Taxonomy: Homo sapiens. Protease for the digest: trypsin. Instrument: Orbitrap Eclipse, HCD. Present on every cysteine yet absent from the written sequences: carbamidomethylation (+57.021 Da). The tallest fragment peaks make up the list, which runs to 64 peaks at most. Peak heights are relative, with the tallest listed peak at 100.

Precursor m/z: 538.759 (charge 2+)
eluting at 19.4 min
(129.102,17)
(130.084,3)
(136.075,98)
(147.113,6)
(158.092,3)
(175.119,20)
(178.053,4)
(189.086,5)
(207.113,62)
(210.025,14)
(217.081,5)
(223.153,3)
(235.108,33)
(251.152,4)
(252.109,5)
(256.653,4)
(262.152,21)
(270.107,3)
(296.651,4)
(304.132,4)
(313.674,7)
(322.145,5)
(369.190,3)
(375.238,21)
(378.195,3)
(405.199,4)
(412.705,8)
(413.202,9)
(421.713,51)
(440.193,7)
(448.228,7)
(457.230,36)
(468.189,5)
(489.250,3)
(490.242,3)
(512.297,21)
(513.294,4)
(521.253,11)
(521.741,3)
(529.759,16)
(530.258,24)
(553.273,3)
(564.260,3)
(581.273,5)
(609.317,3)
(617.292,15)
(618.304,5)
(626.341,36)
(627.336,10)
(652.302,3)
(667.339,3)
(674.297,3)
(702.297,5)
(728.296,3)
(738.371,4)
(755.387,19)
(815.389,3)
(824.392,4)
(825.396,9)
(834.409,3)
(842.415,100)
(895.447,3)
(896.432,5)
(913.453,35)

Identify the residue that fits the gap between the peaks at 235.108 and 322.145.
It works out to 87.037, which fits serine (S) (residue mass 87.032).

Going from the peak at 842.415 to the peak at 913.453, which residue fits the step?
The peaks are 71.038 apart, matching alanine (A) with residue mass 71.037.

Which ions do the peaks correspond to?
175.119	y1 +R
262.152	y2 +S
375.238	y3 +L
512.297	y4 +H
256.653	y4++
626.341	y5 +N
313.674	y5++
755.387	y6 +E
378.195	y6++
842.415	y7 +S
421.713	y7++
913.453	y8 +A
457.230	y8++
235.108	b2 +YA
322.145	b3 +S
702.297	b6 +ENH
158.092	y1-NH3
609.317	y5-NH3
369.190	y6-H2O++
825.396	y7-NH3
412.705	y7-H2O++
413.202	y7-NH3++
895.447	y8-H2O
896.432	y8-NH3
448.228	y8-H2O++
304.132	b3-H2O
207.113	a2
674.297	a6
529.759	p-H2O++
189.086	int SE-CO
217.081	int SE
251.152	int HL
252.109	int NH
468.189	int SENH
136.075	immonium Y

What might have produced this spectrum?
1. YASENHLSR, 0.99